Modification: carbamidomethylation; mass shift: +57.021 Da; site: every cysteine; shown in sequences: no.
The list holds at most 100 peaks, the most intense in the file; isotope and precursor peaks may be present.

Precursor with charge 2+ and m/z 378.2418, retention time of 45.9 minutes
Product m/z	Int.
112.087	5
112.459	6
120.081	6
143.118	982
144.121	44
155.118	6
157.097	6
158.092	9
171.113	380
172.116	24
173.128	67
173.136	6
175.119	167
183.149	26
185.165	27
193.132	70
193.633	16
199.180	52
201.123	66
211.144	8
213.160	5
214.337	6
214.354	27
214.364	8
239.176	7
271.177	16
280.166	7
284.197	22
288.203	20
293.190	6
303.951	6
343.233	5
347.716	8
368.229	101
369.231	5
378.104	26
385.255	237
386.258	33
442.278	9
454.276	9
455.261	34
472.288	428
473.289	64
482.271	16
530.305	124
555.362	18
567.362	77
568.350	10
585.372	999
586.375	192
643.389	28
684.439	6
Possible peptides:
1) AVLSPIR - 99%
Modified residues: none | Calculated monoisotopic mass: 754.4701 Da | Error: -1.4 ppm | Share of listed intensity explained: 90% | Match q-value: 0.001 | Residues the ladder does not order: none
Peaks accounted for: y1 at 175.119 | y2 at 288.203 | y3 at 385.255 | y4 at 472.288 | y5 at 585.372 | y5^2+ at 293.190 | y6 at 684.439 | b2 at 171.113 | b3 at 284.197 | y1-NH3 at 158.092 | y2-NH3 at 271.177 | y3-NH3 at 368.229 | y4-H2O at 454.276 | y4-NH3 at 455.261 | y5-H2O at 567.362 | y5-NH3 at 568.350 | a2 at 143.118 | int(LS-CO) at 173.128 | int(PI-CO) at 183.149 | int(VL-CO) at 185.165 | int(LS) at 201.123 | int(PI) at 211.144 | int(VL) at 213.160 | imm(R-NH3) at 112.087 | a2 13C at 144.121 | b2 13C at 172.116 | y3-NH3 13C at 369.231 | y3 13C at 386.258 | y4 13C at 473.289 | y5 13C at 586.375

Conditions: The biological source of the sample is Mus musculus. Sample details: strain: mHippoE-2; material: hippocampal cell line lysate; extract: RNA pulldown, streptavidin-agarose, biotin elution. Proteins were digested with trypsin. What were the spectra measured on? Q Exactive HF.